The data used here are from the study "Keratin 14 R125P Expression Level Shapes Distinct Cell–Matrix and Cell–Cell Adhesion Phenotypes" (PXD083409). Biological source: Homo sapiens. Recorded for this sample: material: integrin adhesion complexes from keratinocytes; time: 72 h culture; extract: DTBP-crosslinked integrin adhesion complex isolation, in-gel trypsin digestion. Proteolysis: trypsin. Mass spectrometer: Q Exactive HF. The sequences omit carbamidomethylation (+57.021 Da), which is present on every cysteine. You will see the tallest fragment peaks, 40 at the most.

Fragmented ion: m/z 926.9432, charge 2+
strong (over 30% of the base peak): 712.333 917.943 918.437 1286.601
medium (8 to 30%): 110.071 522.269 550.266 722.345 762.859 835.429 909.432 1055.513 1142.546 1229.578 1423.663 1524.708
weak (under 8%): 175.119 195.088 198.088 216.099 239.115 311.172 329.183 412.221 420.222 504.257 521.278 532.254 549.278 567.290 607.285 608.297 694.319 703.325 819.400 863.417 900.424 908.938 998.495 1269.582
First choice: QSLTHGSSGYINSTGSTR - 99%
Modified residues: none | Monoisotopic mass: 1851.8711 Da | Share of listed intensity explained: 90% | Bonds covered: 13 of 17 | Protein's organism: Homo sapiens | Order taken from the database: Q1-S2, S13-T14, G15-T17
Assigned peaks:
918.437,precursor-NH3^2
1286.601,y13
917.943,precursor-H2O^2
712.333,y14^2
1423.663,y14
110.071,immonium H
1229.578,y12
1142.546,y11
1055.513,y10
722.345,y7
762.859,y15^2
1524.708,y15
835.429,y8
550.266,b5-NH3
175.119,y1
608.297,y6
216.099,b2
311.172,b3-H2O
239.115,internal TH
198.088,b2-H2O
195.088,internal HG
703.325,y14-H2O^2
607.285,b6-NH3
549.278,b5-H2O
694.319,b7-NH3
329.183,b3
998.495,y9
567.290,b5
819.400,y16^2
1269.582,y13-NH3
412.221,b4-H2O
420.222,y4